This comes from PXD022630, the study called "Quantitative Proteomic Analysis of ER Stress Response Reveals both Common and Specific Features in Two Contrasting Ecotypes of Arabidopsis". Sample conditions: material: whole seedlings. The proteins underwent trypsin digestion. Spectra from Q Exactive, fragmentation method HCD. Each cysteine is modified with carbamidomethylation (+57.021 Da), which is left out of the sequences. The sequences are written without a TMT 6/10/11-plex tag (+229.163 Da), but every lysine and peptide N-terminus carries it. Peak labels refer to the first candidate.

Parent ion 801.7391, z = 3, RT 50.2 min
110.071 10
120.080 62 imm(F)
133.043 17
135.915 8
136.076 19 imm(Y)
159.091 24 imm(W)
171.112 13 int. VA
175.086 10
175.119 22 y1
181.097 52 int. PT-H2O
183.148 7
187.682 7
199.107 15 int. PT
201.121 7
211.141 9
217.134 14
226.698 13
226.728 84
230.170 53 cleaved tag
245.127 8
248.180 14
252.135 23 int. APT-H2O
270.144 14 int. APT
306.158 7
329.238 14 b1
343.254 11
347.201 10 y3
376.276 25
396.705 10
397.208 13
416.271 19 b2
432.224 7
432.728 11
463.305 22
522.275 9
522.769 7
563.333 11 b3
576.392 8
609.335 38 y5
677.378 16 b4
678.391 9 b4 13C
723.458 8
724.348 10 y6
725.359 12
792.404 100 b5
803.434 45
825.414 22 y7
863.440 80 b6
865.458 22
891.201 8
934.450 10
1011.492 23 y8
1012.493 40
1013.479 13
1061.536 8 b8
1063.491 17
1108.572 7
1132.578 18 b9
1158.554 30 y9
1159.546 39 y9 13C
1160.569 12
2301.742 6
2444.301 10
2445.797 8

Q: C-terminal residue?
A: That is arginine (R).

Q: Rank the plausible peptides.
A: {"VSFNDAPTAIFWTDYVATR": "very strong, 99%"}